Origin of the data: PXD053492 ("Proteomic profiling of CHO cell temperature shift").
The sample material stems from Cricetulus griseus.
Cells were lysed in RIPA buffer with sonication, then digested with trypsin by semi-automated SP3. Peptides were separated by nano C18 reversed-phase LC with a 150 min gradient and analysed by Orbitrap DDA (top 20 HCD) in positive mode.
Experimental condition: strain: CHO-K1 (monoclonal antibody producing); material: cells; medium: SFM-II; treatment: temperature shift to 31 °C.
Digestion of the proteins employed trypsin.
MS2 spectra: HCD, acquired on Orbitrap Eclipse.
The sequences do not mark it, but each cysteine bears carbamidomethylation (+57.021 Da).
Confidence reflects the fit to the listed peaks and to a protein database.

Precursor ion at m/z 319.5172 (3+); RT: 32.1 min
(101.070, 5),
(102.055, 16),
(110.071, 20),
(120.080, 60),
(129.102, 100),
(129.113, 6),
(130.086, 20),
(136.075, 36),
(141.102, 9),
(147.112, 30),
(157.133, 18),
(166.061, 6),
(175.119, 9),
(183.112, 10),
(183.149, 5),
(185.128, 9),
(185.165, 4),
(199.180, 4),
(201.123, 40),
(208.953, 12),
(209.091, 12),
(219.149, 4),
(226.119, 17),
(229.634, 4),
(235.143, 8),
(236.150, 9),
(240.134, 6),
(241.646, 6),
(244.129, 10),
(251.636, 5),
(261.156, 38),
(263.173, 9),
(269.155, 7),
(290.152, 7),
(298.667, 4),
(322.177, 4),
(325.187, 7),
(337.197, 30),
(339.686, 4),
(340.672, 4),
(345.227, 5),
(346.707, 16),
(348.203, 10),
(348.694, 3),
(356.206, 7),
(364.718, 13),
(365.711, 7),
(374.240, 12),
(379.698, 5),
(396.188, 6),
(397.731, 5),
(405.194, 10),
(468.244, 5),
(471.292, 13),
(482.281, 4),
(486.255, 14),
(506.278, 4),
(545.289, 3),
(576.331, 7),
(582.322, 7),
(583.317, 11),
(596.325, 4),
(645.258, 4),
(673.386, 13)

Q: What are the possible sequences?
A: DLKEPLNK
Assignment confidence: 99%

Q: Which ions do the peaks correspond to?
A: 102.06 -> imm E | 129.10 -> y1-H2O | 130.09 -> y1-NH3 | 147.11 -> y1 | 201.12 -> a2 | 236.15 -> y4^2+ | 244.13 -> y2-NH3 | 261.16 -> y2 | 325.19 -> int PLN | 356.21 -> y6-NH3^2+ | 364.72 -> y6^2+ | 374.24 -> y3 | 468.24 -> b4-H2O | 471.29 -> y4 | 486.26 -> b4 | 582.32 -> y5-H2O

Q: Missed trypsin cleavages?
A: The count is 1, after K3.

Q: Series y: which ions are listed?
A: y1, y2, y3, y4 and y6.

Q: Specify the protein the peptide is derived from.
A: Bcl-2-like protein 13 (Bcl2l13, G3HQ88), residues 111 to 118; the same sequence is also encoded elsewhere (other genes: 1).

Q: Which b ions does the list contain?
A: b4.